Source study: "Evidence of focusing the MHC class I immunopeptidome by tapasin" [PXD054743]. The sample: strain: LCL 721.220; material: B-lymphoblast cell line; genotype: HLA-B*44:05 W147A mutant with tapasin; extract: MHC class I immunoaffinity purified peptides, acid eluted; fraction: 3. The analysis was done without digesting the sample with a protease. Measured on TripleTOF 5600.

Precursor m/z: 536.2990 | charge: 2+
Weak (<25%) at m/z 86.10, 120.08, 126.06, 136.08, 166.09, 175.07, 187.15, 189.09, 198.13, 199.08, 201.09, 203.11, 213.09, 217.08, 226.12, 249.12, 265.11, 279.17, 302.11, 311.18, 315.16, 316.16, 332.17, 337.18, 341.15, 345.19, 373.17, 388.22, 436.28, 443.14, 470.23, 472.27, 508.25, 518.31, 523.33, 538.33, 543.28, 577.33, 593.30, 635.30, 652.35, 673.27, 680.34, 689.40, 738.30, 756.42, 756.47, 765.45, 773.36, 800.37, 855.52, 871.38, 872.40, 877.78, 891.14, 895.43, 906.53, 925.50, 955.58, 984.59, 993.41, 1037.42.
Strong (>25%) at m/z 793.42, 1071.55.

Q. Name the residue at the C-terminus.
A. The residue is phenylalanine (F).

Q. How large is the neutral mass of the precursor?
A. Result 1070.583 Da; calc: (m/z − 1.00728) × 2.

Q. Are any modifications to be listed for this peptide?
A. Negative.

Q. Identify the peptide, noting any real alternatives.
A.
  SEVARHLLF	99%

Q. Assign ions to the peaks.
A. 166.09 -> y1+ | 279.17 -> y2+ | 756.47 -> y6+ | 855.52 -> y7+ | 984.59 -> y8+ | 217.08 -> b2+ | 316.16 -> b3+ | 543.28 -> b5+ | 680.34 -> b6+ | 793.42 -> b7+ | 906.53 -> b8+ | 199.08 -> b2-H2O+ | 332.17 -> b6-NH3++ | 388.22 -> b7-H2O++ | 189.09 -> a2+ | 652.35 -> a6+ | 86.10 -> L/I immonium | 120.08 -> F immonium

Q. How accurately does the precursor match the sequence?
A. Calc. m/z 536.3009, error -3.6 ppm.